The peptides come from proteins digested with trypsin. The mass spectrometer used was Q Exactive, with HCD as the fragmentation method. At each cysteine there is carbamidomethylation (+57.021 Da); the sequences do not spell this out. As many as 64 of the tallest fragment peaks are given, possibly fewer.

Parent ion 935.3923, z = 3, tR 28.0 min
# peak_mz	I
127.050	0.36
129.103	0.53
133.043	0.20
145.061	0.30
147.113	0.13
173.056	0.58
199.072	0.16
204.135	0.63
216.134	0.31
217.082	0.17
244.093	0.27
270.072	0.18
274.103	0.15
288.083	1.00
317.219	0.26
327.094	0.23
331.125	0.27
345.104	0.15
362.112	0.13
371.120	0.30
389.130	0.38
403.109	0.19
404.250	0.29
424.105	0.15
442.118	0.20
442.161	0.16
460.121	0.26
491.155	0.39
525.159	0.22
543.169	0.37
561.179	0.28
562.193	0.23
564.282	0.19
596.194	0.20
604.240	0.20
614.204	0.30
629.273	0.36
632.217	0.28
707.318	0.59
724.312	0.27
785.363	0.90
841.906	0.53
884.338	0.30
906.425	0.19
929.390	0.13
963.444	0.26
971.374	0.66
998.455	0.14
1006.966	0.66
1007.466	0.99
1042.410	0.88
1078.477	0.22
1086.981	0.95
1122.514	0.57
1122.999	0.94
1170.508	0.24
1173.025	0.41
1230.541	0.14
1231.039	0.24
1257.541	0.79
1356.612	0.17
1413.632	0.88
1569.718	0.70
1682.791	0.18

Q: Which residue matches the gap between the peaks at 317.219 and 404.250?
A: The spacing comes out at 87.031. That corresponds to serine (S), residue mass 87.032.

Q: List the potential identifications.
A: GDN[Deamidated]GDTACSNEIGVGVSKASCCCSLGK
Reliability: 0.98
Alternative assignments: none in contention

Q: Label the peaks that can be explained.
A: 129.103 = y1-H2O | 133.043 = immonium C(cam) | 145.061 = a2 | 147.113 = y1 | 173.056 = b2 | 199.072 = DT-H2O internal | 204.135 = y2 | 216.134 = SK internal | 217.082 = DT internal | 244.093 = NE internal | 270.072 = b3-H2O | 274.103 = GDT internal | 288.083 = b3 | 317.219 = y3 | 327.094 = b4-H2O | 331.125 = SNE internal | 345.104 = b4 | 362.112 = CSN internal | 389.130 = N[Deamidated]GDT internal | 403.109 = DN[Deamidated]GD internal | 404.250 = y4 | 442.118 = b5-H2O | 491.155 = CSNE internal | 543.169 = b6-H2O | 561.179 = b6 | 564.282 = y5 | 614.204 = b7-H2O | 629.273 = y11++ | 632.217 = b7 | 707.318 = y13++ | 724.312 = y6 | 785.363 = y15++ | 841.906 = y16++ | 884.338 = y7 | 906.425 = y17++ | 929.390 = precursor-H2O+++ | 963.444 = y18++ | 971.374 = y8 | 998.455 = y19-NH3++ | 1006.966 = y19++ | 1007.466 = y19++ 13C | 1042.410 = y9 | 1078.477 = y20-NH3++ | 1086.981 = y20++ | 1170.508 = y10 | 1173.025 = y22++ | 1230.541 = y23++ | 1231.039 = y23++ 13C | 1257.541 = y11 | 1356.612 = y12 | 1413.632 = y13 | 1569.718 = y15 | 1682.791 = y16

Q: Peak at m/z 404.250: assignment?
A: The peak at m/z 404.250 is the ion y4, which here means the last 4 residues (SLGK), charge 1+.